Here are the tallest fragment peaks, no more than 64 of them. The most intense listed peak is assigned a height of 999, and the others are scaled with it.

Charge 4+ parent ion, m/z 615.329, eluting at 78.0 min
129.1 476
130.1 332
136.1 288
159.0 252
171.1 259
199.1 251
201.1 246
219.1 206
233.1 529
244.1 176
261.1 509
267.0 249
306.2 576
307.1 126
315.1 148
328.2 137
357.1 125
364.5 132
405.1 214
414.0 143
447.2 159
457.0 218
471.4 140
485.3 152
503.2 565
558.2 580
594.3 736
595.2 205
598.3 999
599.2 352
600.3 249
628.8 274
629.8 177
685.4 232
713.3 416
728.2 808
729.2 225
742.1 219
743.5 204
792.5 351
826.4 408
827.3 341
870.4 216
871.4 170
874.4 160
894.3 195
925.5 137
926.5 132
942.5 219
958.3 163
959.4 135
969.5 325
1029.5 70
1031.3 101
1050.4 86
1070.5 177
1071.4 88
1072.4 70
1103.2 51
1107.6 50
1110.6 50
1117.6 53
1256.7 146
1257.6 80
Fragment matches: y4 503.2, y8 942.5, y9 +K 1070.5, y10 +W 1256.7, y10++ 628.8, y11++ +I 685.4, y12++ +L 742.1, y13++ +T 792.5, y15++ +GF 894.3, b2 +HE 267.0, b4 +YQ 558.2, y1-H2O 129.1, y4-H2O 485.3, b8-H2O 958.3, b16-H2O++ 969.5, b6++ or y6++ 364.5, b6 or y6 728.2, Y immonium 136.1, W immonium 159.0, y9 13C 1071.4, y10 13C 1257.6
Best hit: HEYQLGFTLIWKDVPKPQMK
Estimated confidence: confident, 99%
PTMs: none
Molecular formula: C116H176N28O29S
Monoisotopic mass: 2457.2879 Da
Observed mass: 2457.287 Da
Order not fixed by the main ion series: H1-E2, Y3-Q4, G6-F7, D13-K16, P17-K20

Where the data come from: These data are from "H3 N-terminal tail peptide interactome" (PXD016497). Source organism: Xenopus laevis. The proteins underwent trypsin digestion. Spectra from Orbitrap Fusion, fragmentation method HCD. Expect fragment mass errors of up to 0.5 m/z.